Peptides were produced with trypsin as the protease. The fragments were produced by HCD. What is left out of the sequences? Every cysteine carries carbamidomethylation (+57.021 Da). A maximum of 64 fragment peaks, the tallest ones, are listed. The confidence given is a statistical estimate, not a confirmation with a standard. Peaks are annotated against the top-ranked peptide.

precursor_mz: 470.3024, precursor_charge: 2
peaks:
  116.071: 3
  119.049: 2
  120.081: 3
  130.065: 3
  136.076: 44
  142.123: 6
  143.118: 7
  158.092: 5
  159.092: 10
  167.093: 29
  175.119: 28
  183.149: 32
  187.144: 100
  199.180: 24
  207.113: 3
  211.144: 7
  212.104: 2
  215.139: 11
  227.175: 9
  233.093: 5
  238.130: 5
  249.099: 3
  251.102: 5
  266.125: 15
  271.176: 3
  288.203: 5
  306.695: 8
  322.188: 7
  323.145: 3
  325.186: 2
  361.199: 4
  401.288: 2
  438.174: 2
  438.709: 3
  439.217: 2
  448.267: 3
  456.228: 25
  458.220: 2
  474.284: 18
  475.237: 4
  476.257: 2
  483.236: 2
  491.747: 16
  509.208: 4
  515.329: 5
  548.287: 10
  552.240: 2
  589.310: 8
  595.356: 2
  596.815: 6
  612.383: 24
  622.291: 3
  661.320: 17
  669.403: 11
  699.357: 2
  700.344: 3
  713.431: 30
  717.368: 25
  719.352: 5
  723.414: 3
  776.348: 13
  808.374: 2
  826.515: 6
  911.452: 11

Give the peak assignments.
175.119 → y1
288.203 → y2
401.288 → y3
515.329 → y4
612.383 → y5
306.695 → y5^2
713.431 → y6
826.515 → y7
227.175 → b2
158.092 → y1-NH3
271.176 → y2-NH3
595.356 → y5-NH3
199.180 → a2
325.186 → internal PNI

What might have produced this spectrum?
IITPNILR (99%)

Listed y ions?
y1, y2, y3, y4, y5, y6 and y7.